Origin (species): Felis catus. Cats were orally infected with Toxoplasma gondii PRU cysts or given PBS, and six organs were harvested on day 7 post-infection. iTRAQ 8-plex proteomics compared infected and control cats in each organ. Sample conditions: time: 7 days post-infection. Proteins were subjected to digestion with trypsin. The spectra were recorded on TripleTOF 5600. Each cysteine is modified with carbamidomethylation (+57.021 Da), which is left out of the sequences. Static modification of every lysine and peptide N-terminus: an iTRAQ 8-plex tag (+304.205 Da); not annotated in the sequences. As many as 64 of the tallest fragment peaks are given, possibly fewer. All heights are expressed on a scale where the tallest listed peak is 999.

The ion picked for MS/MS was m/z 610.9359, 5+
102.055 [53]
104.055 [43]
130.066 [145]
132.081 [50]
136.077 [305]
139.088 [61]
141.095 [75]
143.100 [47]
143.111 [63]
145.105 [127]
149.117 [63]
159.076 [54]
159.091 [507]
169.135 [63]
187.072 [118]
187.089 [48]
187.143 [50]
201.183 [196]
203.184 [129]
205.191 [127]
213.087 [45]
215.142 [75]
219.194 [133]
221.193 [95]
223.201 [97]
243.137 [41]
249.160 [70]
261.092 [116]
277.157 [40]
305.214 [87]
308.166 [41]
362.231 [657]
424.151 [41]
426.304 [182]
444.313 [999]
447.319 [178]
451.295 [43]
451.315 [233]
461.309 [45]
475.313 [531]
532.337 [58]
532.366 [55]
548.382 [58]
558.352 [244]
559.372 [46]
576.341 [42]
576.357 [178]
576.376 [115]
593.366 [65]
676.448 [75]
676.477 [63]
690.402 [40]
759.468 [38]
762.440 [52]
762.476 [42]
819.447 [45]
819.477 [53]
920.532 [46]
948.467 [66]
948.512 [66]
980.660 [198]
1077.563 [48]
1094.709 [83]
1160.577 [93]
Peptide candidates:
1. GITWGEETLMEYLENPKK (almost certain, 99%)
Modifications: only the fixed ones
Molecular formula: C117[13C]21H220N31[15N]3O40S
Theoretical neutral mass: 3049.6562 Da
Explained intensity: 48%
Assigned peaks: {"immonium E": 102.06, "immonium M": 104.06, "immonium Y": 136.08, "GE-CO internal": 159.08, "immonium W": 159.09, "GE internal": 187.07, "b1": 362.23, "MEY internal": 424.15, "a2": 447.32, "y1": 451.32, "b2": 475.31, "a3": 548.38, "b3-H2O": 558.35, "b3": 576.36, "b4": 762.44, "b5": 819.48, "b6": 948.51, "y3": 980.66, "b7": 1077.56, "y4": 1094.71, "b8-H2O": 1160.58}